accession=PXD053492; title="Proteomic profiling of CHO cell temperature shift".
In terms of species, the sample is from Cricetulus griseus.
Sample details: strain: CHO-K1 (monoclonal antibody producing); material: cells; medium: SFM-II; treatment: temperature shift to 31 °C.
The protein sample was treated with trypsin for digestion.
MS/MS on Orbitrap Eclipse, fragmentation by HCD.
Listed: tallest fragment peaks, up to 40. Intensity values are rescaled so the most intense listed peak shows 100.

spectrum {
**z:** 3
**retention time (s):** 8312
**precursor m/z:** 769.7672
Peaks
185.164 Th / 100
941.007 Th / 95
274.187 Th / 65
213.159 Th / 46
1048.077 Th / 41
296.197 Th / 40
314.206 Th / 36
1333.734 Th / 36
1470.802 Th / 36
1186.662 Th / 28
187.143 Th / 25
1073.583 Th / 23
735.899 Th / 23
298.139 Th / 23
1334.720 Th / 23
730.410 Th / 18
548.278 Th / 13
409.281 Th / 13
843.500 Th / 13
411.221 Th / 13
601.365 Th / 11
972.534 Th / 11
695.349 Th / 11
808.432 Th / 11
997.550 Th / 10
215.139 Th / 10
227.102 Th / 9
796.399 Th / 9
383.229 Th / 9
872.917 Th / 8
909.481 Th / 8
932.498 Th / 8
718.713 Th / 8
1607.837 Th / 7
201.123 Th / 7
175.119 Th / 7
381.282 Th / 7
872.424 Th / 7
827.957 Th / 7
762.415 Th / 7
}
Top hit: LVTLPEAIHFLTEIEVLDVR
Probability: 0.99
Elemental formula: C107H175N25O31
Monoisotopic mass: 2306.2886 Da
Error: -3.8 ppm
Intensity explained: 88%
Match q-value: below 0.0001
Neutral mass: 2306.280 Da
Interpreted peaks: 175.119 y1, 185.164 a2, 187.143 internal-TL-CO, 201.123 internal-VT, 213.159 b2, 215.139 internal-TL, 227.102 internal-PE, 274.187 y2, 296.197 b3-H2O, 298.139 internal-PEA, 314.206 b3, 409.281 b4-H2O, 411.221 internal-LPEA, 548.278 internal-PEAIH, 601.365 y5, 695.349 internal-PEAIHF, 730.410 y6, 735.899 y12++, 827.957 y14++, 843.500 y7, 932.498 y16-NH3++, 941.007 y16++, 972.534 y8, 997.550 y17++, 1048.077 y18++, 1073.583 y9, 1186.662 y10, 1333.734 y11, 1470.802 y12